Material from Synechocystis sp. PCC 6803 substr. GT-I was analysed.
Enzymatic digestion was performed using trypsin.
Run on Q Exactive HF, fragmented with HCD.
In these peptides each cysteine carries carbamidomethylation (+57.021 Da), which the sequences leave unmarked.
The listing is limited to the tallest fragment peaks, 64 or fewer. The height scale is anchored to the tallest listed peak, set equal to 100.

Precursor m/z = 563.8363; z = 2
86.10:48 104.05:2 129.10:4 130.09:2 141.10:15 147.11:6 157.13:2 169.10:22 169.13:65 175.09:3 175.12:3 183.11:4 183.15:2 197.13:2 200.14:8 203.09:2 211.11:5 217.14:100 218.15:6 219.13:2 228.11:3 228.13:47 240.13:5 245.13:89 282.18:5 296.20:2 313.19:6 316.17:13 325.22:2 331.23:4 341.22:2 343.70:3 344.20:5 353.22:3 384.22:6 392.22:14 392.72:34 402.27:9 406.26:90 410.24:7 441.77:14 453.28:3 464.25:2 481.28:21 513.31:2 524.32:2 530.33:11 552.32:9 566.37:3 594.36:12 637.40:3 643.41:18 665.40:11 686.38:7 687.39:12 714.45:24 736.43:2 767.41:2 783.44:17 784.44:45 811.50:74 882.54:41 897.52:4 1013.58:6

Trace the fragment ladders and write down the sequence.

Precursor neutral mass is 1125.658 Da (m/z 563.8363, charge state 2+).

y ions in order from the C-terminus, measured from water plus a proton (19.018):
y1 147.11: +128.09 = K
y2 218.15: +71.04 = A
y3 331.23: +113.08 = L/I
y4 402.27: +71.04 = A
y5 530.33: +128.06 = Q
y6 643.41: +113.08 = L/I
y7 714.45: +71.04 = A
y8 811.50: +97.05 = P
y9 882.54: +71.04 = A
y10 1013.58: +131.04 = M
From: last y ion; to: whole peptide (MH+); difference: 113.09 = L/I

We read the b series from the N-terminus, starting from a proton (1.007):
b2 245.13: +244.12 = a gap that may be F + P, or L/I + M (this step gives no order)
b3 316.17: +71.04 = A

We match the spectrum to LMAPAIQAIAK, calculated mass 1125.658 Da. The ladders do not distinguish L from I.

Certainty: near certain
Ions assigned: 86.10 immonium L/I, 104.05 immonium M, 129.10 y1-H2O, 130.09 y1-NH3, 141.10 AP-CO internal, 147.11 y1, 169.10 AP internal, 175.09 MA-CO internal, 200.14 y2-H2O, 203.09 MA internal, 217.14 a2, 218.15 y2, 240.13 APA internal, 245.13 b2, 282.18 PAI internal, 313.19 AIQ internal, 316.17 b3, 331.23 y3, 353.22 APAI internal, 384.22 AIQA internal, 402.27 y4, 406.26 y8++, 410.24 PAIQ internal, 441.77 y9++, 481.28 PAIQA internal, 513.31 y5-NH3, 530.33 y5, 594.36 PAIQAI internal, 643.41 y6, 714.45 y7, 811.50 y8, 882.54 y9, 1013.58 y10